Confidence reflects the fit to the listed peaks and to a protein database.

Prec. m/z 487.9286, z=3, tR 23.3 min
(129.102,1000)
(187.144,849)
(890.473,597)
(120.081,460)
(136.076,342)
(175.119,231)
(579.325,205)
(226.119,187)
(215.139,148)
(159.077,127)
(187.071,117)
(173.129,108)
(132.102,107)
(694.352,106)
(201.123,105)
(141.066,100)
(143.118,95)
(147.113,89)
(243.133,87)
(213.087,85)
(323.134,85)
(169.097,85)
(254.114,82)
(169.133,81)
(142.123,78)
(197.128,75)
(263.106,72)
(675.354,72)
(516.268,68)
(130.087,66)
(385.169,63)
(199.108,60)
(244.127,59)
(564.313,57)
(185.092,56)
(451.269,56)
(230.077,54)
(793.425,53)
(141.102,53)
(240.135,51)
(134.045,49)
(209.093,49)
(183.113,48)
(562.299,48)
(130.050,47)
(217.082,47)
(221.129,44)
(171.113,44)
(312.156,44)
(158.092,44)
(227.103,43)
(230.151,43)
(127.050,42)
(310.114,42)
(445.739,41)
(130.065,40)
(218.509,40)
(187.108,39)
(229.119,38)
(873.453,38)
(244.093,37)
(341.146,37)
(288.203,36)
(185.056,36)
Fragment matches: y1 +R (175.119) | y2 +L (288.203) | y3 +Y (451.269) | y4 +Q (579.325) | y5 +D (694.352) | y6 +V (793.425) | y7 +P (890.473) | y7^2+ (445.739) | b2 +TI (215.139) | y1-17 (158.092) | y4-17 (562.299) | y7-17 (873.453) | b2-18 (197.128) | b3-17 (312.156) | a2 (187.144) | imm. Y (136.076)
Peptide call: TINDKPVDQYLR [secure, 99%]
Chemical formula: C64H104N18O21; Monoisotopic mass: 1460.7623 Da; Share of listed intensity explained: 39%; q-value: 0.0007; Neutral mass: 1460.764 Da

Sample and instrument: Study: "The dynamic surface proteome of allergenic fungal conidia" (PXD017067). Recorded for this sample: organism: Alternaria alternata; material: resting conidia. The peptides come from proteins digested with trypsin. Instrument | Q Exactive.